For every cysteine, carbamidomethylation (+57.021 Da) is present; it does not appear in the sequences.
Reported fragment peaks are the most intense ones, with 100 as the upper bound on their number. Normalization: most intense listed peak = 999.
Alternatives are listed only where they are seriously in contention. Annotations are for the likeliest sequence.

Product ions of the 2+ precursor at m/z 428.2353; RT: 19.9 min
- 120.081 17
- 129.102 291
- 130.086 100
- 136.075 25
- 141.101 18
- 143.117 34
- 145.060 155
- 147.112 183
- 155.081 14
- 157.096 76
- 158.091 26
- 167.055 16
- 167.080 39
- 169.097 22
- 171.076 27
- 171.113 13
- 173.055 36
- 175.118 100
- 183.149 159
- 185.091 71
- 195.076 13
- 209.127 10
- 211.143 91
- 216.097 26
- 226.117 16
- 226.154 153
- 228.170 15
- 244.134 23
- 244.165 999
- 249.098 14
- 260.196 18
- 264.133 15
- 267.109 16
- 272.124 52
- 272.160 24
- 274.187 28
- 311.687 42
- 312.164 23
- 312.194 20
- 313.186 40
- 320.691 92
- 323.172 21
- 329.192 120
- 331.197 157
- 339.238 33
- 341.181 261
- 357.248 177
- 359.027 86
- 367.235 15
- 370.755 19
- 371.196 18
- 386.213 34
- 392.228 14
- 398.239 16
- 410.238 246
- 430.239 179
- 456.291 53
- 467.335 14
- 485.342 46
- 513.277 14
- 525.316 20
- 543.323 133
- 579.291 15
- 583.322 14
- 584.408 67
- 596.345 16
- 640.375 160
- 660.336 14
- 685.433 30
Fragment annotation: y1 +R at 175.12, y3 +PG at 329.19, y4 +T at 430.24, y5 +L at 543.32, y6 +P at 640.38, y6^2+ at 320.69, b2 +SG at 145.06, b3 +A at 216.10, y1-NH3 at 158.09, y3-NH3 at 312.16, y5-H2O at 525.32, y6-H2O^2+ at 311.69, internal-GAP at 226.12
Ranking:
- SGAPLTPGR | 0.99
Molecular formula: C36H62N12O12
Error: -5.8 ppm
Likely also present: DGVVKPLK, charge 2, m/z 428.27; its peaks: y1 at 147.11, b2 at 173.06, y2 at 260.20, b3 at 272.12, y3 at 357.25, y4 at 485.34, y5 at 584.41

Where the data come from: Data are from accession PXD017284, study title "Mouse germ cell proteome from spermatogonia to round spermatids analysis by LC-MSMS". The sample under study is from Mus musculus. Sample details: material: male germ cells; fraction: fraction 2. Protein cleavage by trypsin. Measured on Q Exactive HF (HCD).